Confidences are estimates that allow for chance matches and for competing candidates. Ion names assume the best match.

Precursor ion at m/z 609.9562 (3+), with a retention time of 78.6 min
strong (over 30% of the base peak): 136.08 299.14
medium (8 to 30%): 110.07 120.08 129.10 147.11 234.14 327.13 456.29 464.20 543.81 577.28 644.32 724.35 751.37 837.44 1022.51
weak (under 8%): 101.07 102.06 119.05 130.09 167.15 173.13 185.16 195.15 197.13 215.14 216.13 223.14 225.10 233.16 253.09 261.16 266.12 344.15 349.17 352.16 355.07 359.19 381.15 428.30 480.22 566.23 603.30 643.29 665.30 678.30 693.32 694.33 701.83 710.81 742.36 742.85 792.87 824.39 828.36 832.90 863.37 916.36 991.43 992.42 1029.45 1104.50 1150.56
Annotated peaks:
mz,ion
101.07,Q immonium
110.07,H immonium
120.08,F immonium
129.10,y1-H2O
130.09,y1-NH3
136.08,Y immonium
147.11,y1
216.13,y2-H2O
225.10,internal-DH-CO
233.16,internal-LF-CO
234.14,y2
253.09,internal-DH
261.16,internal-LF
266.12,internal-HQ
299.14,a2
327.13,b2
344.15,internal-LDD
349.17,y3
352.16,internal-VDH
381.15,internal-DHQ
464.20,y4
480.22,internal-VDHQ
577.28,y5
644.32,y11^2
678.30,b5
693.32,y12-NH3^2
701.83,y12^2
724.35,y6
742.36,y13-H2O^2
742.85,y13-NH3^2
751.37,y13^2
824.39,y14-NH3^2
832.90,y14^2
837.44,y7
863.37,b7
991.43,b8
1022.51,y9
1104.50,b9
1150.56,y10
Call: YYVDHQGQLFLDDSK
Assignment confidence: 0.99
Could also be: -
Mods: none
Molecular formula: C83H118N20O27
Theoretical neutral mass: 1826.8475 Da
Bonds covered: 14 of 14
Protein match: UPF0598 protein C8orf82 (C8orf82, Q6P1X6)
Position in protein: 45-59
Neutral mass: 1826.847 Da
Residues the ladder does not order: none

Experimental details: Sample: Homo sapiens. Sample details: method: Q Exactive, LC-MS/MS. Precursors were fragmented using HCD.